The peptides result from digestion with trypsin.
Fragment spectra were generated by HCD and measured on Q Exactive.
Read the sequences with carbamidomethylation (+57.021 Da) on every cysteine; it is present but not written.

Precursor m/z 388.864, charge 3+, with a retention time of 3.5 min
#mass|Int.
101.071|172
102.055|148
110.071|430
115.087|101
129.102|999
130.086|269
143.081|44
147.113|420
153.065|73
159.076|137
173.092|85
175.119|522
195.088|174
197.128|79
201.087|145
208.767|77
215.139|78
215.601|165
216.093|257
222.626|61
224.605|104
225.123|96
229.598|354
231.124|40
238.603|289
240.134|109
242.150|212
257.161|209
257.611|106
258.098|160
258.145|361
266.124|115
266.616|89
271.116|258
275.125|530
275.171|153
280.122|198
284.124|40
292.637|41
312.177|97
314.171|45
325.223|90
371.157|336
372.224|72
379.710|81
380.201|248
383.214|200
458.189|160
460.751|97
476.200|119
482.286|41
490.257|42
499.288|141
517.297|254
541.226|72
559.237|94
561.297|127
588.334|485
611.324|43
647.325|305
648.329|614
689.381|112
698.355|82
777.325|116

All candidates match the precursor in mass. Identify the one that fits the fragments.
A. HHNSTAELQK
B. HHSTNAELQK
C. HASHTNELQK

Option A.

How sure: 0.99
Peak assignments: 101.07 -> immonium Q | 102.06 -> immonium E | 110.07 -> immonium H | 129.10 -> y1-H2O | 130.09 -> y1-NH3 | 147.11 -> y1 | 173.09 -> int(TA) | 195.09 -> b3++ | 201.09 -> int(AE) | 229.60 -> b4-H2O++ | 238.60 -> b4++ | 242.15 -> int(LQ) | 257.16 -> y2-H2O | 258.15 -> y2-NH3 | 275.13 -> b2 | 275.17 -> y2 | 280.12 -> b5-H2O++ | 314.17 -> int(AEL) | 371.16 -> b3-H2O | 379.71 -> y7-H2O++ | 380.20 -> y7-NH3++ | 458.19 -> b4-H2O | 476.20 -> b4 | 499.29 -> y4-H2O | 517.30 -> y4 | 559.24 -> b5-H2O | 588.33 -> y5 | 689.38 -> y6 | 777.33 -> b7